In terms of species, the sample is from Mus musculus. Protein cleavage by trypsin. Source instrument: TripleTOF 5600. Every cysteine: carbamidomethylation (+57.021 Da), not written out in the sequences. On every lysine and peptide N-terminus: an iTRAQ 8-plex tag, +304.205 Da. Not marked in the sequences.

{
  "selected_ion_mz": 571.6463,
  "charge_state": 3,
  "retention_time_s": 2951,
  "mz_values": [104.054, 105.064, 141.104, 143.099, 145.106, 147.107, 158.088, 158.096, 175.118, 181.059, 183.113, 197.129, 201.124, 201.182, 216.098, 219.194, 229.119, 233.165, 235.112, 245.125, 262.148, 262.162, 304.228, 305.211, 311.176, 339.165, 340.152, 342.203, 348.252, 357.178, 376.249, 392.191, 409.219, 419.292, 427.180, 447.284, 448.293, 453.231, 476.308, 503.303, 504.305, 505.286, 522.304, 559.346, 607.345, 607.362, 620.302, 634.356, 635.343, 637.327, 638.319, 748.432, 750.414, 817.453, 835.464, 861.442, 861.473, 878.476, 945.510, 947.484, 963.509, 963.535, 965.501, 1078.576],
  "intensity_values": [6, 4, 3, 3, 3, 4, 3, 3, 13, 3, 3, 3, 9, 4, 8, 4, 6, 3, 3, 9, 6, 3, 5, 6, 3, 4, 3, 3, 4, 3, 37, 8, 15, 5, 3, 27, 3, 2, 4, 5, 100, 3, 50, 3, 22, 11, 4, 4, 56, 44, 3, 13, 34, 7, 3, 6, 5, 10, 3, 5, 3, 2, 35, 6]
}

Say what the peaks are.
104.054 = immonium M, 175.118 = y1, 183.113 = int(LS-H2O), 201.124 = int(LS), 216.098 = int(SQ), 229.119 = int(LD), 245.125 = y2-NH3, 262.148 = y2, 305.211 = intact tag, 342.203 = int(LDL), 348.252 = a1, 357.178 = int(QLD), 376.249 = b1, 392.191 = y3-NH3, 409.219 = y3, 419.292 = a2, 447.284 = b2, 476.308 = a3, 504.305 = b3, 522.304 = y4, 620.302 = y5-NH3, 635.343 = b4, 637.327 = y5, 748.432 = b5, 750.414 = y6, 817.453 = b6-H2O, 835.464 = b6, 861.442 = y7-NH3, 878.476 = y7, 945.510 = b7-H2O, 947.484 = y8-H2O, 963.535 = b7, 965.501 = y8, 1078.576 = y9

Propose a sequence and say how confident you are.
AAGMLSQLDLFSR [almost certain]